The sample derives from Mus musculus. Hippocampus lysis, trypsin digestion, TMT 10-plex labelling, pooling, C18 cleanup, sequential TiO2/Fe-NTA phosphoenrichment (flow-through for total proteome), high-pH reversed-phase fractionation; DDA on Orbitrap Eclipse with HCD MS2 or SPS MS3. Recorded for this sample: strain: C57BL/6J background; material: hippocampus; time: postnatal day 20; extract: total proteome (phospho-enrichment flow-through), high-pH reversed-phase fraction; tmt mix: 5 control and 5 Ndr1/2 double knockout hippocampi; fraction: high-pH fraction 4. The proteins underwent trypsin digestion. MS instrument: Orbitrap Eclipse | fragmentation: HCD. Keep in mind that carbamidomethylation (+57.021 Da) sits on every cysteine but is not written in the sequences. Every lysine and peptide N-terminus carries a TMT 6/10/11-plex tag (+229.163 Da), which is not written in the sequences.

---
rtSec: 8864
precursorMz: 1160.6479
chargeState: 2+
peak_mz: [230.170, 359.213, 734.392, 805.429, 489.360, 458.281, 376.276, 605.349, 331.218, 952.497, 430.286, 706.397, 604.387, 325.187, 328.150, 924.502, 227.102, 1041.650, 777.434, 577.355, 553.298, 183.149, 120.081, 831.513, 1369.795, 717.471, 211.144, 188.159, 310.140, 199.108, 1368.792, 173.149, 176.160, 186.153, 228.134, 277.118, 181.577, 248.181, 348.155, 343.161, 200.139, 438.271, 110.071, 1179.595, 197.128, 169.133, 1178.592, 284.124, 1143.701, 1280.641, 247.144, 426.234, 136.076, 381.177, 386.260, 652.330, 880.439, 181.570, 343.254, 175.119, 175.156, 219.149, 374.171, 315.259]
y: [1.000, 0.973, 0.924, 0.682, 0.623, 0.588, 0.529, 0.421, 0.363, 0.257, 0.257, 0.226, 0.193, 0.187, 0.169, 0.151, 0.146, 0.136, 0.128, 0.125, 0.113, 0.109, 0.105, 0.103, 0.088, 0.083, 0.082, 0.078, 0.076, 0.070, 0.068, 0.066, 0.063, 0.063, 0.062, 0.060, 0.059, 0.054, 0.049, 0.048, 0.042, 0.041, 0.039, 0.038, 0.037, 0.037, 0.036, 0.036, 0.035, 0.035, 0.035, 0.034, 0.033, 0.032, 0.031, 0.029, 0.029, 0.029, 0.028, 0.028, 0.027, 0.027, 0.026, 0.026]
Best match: EVFEAFPETPINIDIK
Estimated confidence: confident, 99%
Modified residues: only the fixed ones
Chemical formula: C103[13C]8H172N20[15N]2O31
Calculated mass: 2319.2768 Da
Precursor mass error: +1.9 ppm
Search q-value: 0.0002
Protein's organism: Mus musculus
Measured neutral mass: 2319.281 Da
Fragment assignments:
120.081 → imm(F)
183.149 → internal PI-CO
199.108 → internal TP
200.139 → internal IN-CO
211.144 → internal PI
219.149 → internal VF-CO
227.102 → internal PE
228.134 → internal IN
230.170 → cleaved tag
247.144 → internal VF
277.118 → internal FE
310.140 → internal PET-H2O
325.187 → internal PIN
328.150 → internal PET
331.218 → a1
343.161 → internal NID
348.155 → internal FEA
359.213 → b1
374.171 → internal FPE
376.276 → y1
426.234 → internal TPIN
430.286 → a2
438.271 → internal PINI
458.281 → b2
489.360 → y2
553.298 → internal PINID
577.355 → a3
604.387 → y3
605.349 → b3
652.330 → internal PETPIN
706.397 → a4
717.471 → y4
734.392 → b4
777.434 → a5
805.429 → b5
831.513 → y5
924.502 → a6
952.497 → b6
1041.650 → y7
1178.592 → b8
1179.595 → b8 13C
1368.792 → y10
1369.795 → y10 13C